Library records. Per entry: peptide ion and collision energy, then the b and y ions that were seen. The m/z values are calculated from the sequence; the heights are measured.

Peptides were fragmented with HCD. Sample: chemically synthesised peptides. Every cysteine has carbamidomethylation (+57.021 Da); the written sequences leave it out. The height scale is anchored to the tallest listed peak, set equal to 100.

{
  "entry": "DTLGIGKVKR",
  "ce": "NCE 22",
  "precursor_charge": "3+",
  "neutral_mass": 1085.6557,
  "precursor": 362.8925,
  "ions": [[175.1190,2,"y(1)"],[217.0819,15,"b(2)"],[294.2030,6,"y(5)^2"],[303.2139,1,"y(2)"],[330.1660,1,"b(3)"],[350.7451,6,"y(6)^2"],[379.2558,75,"y(7)^2"],[387.1874,1,"b(4)"],[402.2823,2,"y(3)"],[435.7978,100,"y(8)^2"],[486.3217,5,"y(9)^2"],[530.3773,1,"y(4)"],[587.3987,6,"y(5)"],[700.4828,1,"y(6)"],[757.5043,1,"y(7)"]]
}

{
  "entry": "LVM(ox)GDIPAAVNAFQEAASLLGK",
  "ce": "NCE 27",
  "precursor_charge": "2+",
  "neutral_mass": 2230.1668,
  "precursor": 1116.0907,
  "ions": [[147.1128,9,"y(1)"],[204.1343,11,"y(2)"],[360.1952,13,"b(3)"],[517.3344,11,"y(5)"],[532.2436,48,"b(5)"],[645.3276,49,"b(6)"],[793.9305,9,"y(16)^2"],[884.4546,9,"b(9)"],[1063.5782,10,"y(10)"],[1248.6583,17,"y(12)"],[1347.7267,13,"y(13)"],[1418.7638,11,"y(14)"],[1586.8536,100,"y(16)"],[1699.9377,8,"y(17)"]]
}

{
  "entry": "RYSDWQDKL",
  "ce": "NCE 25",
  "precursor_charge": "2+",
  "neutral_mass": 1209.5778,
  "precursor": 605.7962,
  "ions": [[132.1019,4,"y(1)"],[260.1969,33,"y(2)"],[320.1717,2,"b(2)"],[354.6586,4,"b(5)^2"],[375.2238,16,"y(3)"],[407.2037,4,"b(3)"],[418.6879,2,"b(6)^2"],[503.2824,3,"y(4)"],[522.2307,56,"b(4)"],[540.2489,14,"b(8)^2"],[689.3617,29,"y(5)"],[708.3100,28,"b(5)"],[836.3686,75,"b(6)"],[951.3955,100,"b(7)"],[1054.4840,2,"y(8)"],[1079.4905,9,"b(8)"]]
}

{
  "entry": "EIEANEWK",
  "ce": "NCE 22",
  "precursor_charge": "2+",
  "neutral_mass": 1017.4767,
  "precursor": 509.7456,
  "ions": [[147.1128,24,"y(1)"],[243.1339,28,"b(2)"],[288.6425,2,"y(4)^2"],[324.1610,1,"y(5)^2"],[333.1921,43,"y(2)"],[372.1765,4,"b(3)"],[388.6823,24,"y(6)^2"],[443.2137,1,"b(4)"],[445.2243,8,"y(7)^2"],[462.2347,27,"y(3)"],[557.2566,1,"b(5)"],[576.2776,59,"y(4)"],[647.3148,91,"y(5)"],[686.2991,1,"b(6)"],[776.3574,100,"y(6)"],[872.3785,1,"b(7)"],[889.4414,1,"y(7)"]]
}

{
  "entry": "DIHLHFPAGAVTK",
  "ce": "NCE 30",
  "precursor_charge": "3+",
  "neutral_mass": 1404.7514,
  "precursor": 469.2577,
  "ions": [[147.1128,14,"y(1)"],[229.1183,4,"b(2)"],[240.1343,1,"b(4)^2"],[248.1605,13,"y(2)"],[308.6637,21,"b(5)^2"],[322.1923,100,"y(7)^2"],[347.2289,5,"y(3)"],[366.1772,19,"b(3)"],[382.1979,18,"b(6)^2"],[395.7265,11,"y(8)^2"],[418.2660,1,"y(4)"],[430.7243,4,"b(7)^2"],[464.2560,5,"y(9)^2"],[466.2429,5,"b(8)^2"],[475.2875,22,"y(5)"],[479.2613,29,"b(4)"],[494.7536,8,"b(9)^2"],[520.7980,6,"y(10)^2"],[530.2722,13,"b(10)^2"],[546.3246,27,"y(6)"],[579.8063,2,"b(11)^2"],[589.3275,28,"y(11)^2"],[616.3202,60,"b(5)"],[643.3774,86,"y(7)"],[763.3886,19,"b(6)"],[790.4457,8,"y(8)"],[927.5047,6,"y(9)"],[988.4999,1,"b(9)"],[1059.5370,3,"b(10)"]]
}

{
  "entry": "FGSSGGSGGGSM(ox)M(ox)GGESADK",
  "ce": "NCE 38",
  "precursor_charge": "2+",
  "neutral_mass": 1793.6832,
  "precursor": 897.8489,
  "ions": [[147.1128,40,"y(1)"],[205.0972,100,"b(2)"],[262.1397,79,"y(2)"],[292.1292,36,"b(3)"],[333.1768,44,"y(3)"],[420.2089,81,"y(4)"],[549.2515,13,"y(5)"],[606.2729,41,"y(6)"],[663.2944,87,"y(7)"],[810.3298,26,"y(8)"],[957.3652,11,"y(9)"],[1158.4402,12,"y(12)"],[1215.4617,10,"y(13)"]]
}

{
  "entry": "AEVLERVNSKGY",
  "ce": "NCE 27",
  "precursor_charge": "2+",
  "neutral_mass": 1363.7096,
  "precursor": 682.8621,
  "ions": [[182.0812,9,"y(1)"],[201.0870,100,"b(2)"],[239.1026,20,"y(2)"],[300.1554,54,"b(3)"],[367.1976,23,"y(3)"],[412.2247,2,"y(7)^2"],[413.2395,8,"b(4)"],[454.2296,17,"y(4)"],[456.2509,1,"b(8)^2"],[476.7460,1,"y(8)^2"],[499.7669,3,"b(9)^2"],[533.2880,15,"y(9)^2"],[542.2820,3,"b(5)"],[563.8144,14,"b(10)^2"],[568.2725,8,"y(5)"],[582.8222,56,"y(10)^2"],[592.3251,77,"b(11)^2"],[647.3435,13,"y(11)^2"],[667.3409,5,"y(6)"],[698.3832,19,"b(6)"],[797.4516,22,"b(7)"],[823.4421,16,"y(7)"],[911.4945,43,"b(8)"],[952.4847,27,"y(8)"],[998.5266,43,"b(9)"],[1065.5687,39,"y(9)"],[1126.6215,17,"b(10)"],[1164.6372,20,"y(10)"],[1183.6429,2,"b(11)"]]
}

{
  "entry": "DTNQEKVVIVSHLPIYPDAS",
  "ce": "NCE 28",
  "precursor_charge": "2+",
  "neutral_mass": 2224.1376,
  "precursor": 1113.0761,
  "ions": [[389.1667,100,"y(4)"],[459.1834,9,"b(4)"],[552.2300,67,"y(5)"],[588.2260,20,"b(5)"],[675.8542,26,"b(12)^2"],[732.3963,52,"b(13)^2"],[762.3668,99,"y(7)"],[815.3893,27,"b(7)"],[837.4647,62,"b(15)^2"],[875.4509,20,"y(8)"],[914.4578,27,"b(8)"],[918.9963,78,"b(16)^2"],[1025.0363,23,"b(18)^2"],[1027.5419,27,"b(9)"],[1055.5626,25,"y(19)^2"],[1060.5548,30,"b(19)^2"],[1099.5419,21,"y(10)"],[1126.6102,15,"b(10)"],[1463.7853,41,"b(13)"]]
}

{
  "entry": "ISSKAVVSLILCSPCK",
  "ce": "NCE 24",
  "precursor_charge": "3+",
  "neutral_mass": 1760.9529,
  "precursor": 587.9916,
  "ions": [[201.1234,15,"b(2)"],[307.1435,2,"y(2)"],[326.1331,8,"y(5)^2"],[382.6751,26,"y(6)^2"],[386.7318,4,"b(8)^2"],[404.1962,18,"y(3)"],[416.2504,2,"b(4)"],[439.2172,20,"y(7)^2"],[443.2738,26,"b(9)^2"],[491.2282,26,"y(4)"],[495.7592,5,"y(8)^2"],[499.8159,35,"b(10)^2"],[539.2752,4,"y(9)^2"],[556.3579,5,"b(11)^2"],[586.3559,8,"b(6)"],[636.3732,3,"b(12)^2"],[651.2589,95,"y(5)"],[679.8892,2,"b(13)^2"],[685.4243,12,"b(7)"],[737.9097,2,"y(13)^2"],[764.3430,100,"y(6)"],[772.4564,20,"b(8)"],[781.4257,5,"y(14)^2"],[808.4310,3,"b(15)^2"],[824.9417,13,"y(15)^2"],[877.4270,34,"y(7)"],[885.5404,64,"b(9)"],[990.5111,5,"y(8)"],[998.6245,26,"b(10)"],[1111.7085,3,"b(11)"]]
}

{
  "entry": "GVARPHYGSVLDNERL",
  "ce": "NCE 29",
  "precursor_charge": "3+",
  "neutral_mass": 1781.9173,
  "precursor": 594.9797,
  "ions": [[132.1019,5,"y(1)"],[157.0972,13,"b(2)"],[228.1343,3,"b(3)"],[288.2030,9,"y(2)"],[309.6772,56,"b(6)^2"],[380.2034,10,"y(6)^2"],[384.2354,14,"b(4)"],[391.2088,47,"b(7)^2"],[417.2456,5,"y(3)"],[419.7196,61,"b(8)^2"],[429.7376,3,"y(7)^2"],[463.2356,88,"b(9)^2"],[481.2881,2,"b(5)"],[512.7698,39,"b(10)^2"],[531.2885,47,"y(4)"],[569.3118,17,"b(11)^2"],[583.2960,13,"y(10)^2"],[618.3470,100,"b(6)"],[626.8253,17,"b(12)^2"],[646.3155,89,"y(5)"],[651.8255,2,"y(11)^2"],[683.8467,3,"b(13)^2"],[700.3519,6,"y(12)^2"],[748.3680,3,"b(14)^2"],[759.3995,98,"y(6)"],[778.4024,4,"y(13)^2"],[781.4104,4,"b(7)"],[813.9210,51,"y(14)^2"],[838.4318,5,"b(8)"],[858.4680,22,"y(7)"],[925.4639,8,"b(9)"],[945.5000,26,"y(8)"],[1002.5214,50,"y(9)"],[1024.5323,6,"b(10)"],[1165.5848,10,"y(10)"]]
}

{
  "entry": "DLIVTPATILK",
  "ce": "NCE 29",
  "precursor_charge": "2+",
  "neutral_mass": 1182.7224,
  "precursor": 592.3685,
  "ions": [[147.1128,1,"y(1)"],[229.1183,67,"b(2)"],[260.1969,3,"y(2)"],[321.7129,2,"y(6)^2"],[342.2024,39,"b(3)"],[372.2367,5,"y(7)^2"],[373.2809,2,"y(3)"],[441.2708,7,"b(4)"],[474.3286,2,"y(4)"],[478.3130,2,"y(9)^2"],[542.3184,3,"b(5)"],[545.3657,1,"y(5)"],[642.4185,42,"y(6)"],[743.4662,69,"y(7)"],[842.5346,100,"y(8)"],[955.6187,27,"y(9)"]]
}

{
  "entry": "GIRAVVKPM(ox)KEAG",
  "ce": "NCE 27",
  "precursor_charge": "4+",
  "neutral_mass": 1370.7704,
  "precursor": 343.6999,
  "ions": [[147.0764,8,"y(2)"],[164.1106,7,"b(3)^2"],[171.1128,8,"b(2)"],[199.6292,2,"b(4)^2"],[324.6547,25,"y(6)^2"],[327.2139,26,"b(3)"],[388.7022,15,"y(7)^2"],[401.2289,100,"y(11)^3"],[404.2140,10,"y(4)"],[438.2364,24,"y(8)^2"],[438.9236,29,"y(12)^3"],[487.7706,5,"y(9)^2"],[497.3195,4,"b(5)"],[523.2892,4,"y(10)^2"],[551.2494,3,"y(5)"],[648.3021,50,"y(6)"],[776.3971,2,"y(7)"]]
}

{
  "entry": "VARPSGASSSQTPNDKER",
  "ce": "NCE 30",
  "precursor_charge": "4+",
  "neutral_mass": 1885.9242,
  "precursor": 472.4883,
  "ions": [[175.1190,12,"y(1)"],[216.6319,5,"y(3)^2"],[304.1616,6,"y(2)"],[320.1823,5,"b(7)^2"],[331.1668,3,"y(5)^2"],[363.6983,9,"b(8)^2"],[379.6932,62,"y(6)^2"],[407.2143,13,"b(9)^2"],[430.2170,15,"y(7)^2"],[432.2565,11,"y(3)"],[450.7303,18,"b(10)^2"],[514.7596,14,"b(11)^2"],[537.7623,6,"y(9)^2"],[547.2834,12,"y(4)"],[565.2834,11,"b(12)^2"],[581.2784,7,"y(10)^2"],[624.7944,5,"y(11)^2"],[639.3573,8,"b(7)"],[660.3129,5,"y(12)^2"],[661.3264,18,"y(5)"],[758.3792,100,"y(6)"],[813.4213,6,"b(9)"],[859.4268,13,"y(7)"],[900.4534,8,"b(10)"]]
}